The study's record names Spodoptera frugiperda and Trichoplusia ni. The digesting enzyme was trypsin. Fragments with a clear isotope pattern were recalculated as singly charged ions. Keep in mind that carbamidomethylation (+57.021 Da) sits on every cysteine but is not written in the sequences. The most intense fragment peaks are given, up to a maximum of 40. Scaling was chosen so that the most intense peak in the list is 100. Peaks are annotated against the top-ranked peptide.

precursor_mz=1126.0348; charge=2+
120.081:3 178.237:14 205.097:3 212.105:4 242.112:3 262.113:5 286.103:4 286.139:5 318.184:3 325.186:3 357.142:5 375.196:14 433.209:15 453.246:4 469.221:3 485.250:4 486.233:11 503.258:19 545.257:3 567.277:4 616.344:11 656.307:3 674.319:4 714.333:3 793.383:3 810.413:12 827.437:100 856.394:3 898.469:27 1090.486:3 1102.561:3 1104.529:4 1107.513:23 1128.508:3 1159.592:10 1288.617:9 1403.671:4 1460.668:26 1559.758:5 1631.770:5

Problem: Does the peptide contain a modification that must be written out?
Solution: Negative.

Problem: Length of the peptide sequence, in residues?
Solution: Peptide length = 22 residues.

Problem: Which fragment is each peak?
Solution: 375.196 -> y3 +NNK, 503.258 -> y4 +Q, 616.344 -> y5 +I, 827.437 -> y7 +PN, 898.469 -> y8 +A, 1102.561 -> y10 +GF, 1159.592 -> y11 +G, 1288.617 -> y12 +E, 1403.671 -> y13 +D, 1460.668 -> y14 +G, 1559.758 -> y15 +V, 205.097 -> b2 +FG, 318.184 -> b3 +L, 433.209 -> b4 +D, 485.250 -> y4-H2O, 486.233 -> y4-NH3, 810.413 -> y7-NH3, 674.319 -> b7-H2O, 212.105 -> internal PN, 286.139 -> internal GLD, 325.186 -> internal PNI, 453.246 -> internal PNIQ, 120.081 -> imm(F)

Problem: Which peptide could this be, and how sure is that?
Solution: FGLDSTAVGDEGGFAPNIQNNK (confident)

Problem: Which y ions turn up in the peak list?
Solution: y3, y4, y5, y7, y8, y10, y11, y12, y13, y14 and y15.

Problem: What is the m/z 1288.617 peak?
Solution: m/z 1288.617 represents y12, namely the last 12 residues (EGGFAPNIQNNK), charge 1+.

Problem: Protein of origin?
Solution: Enolase (LOC118269470, A0A9R0D522, Spodoptera frugiperda), residues 213 to 234 (shared; other genes: 4).

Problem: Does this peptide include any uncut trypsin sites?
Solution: Zero.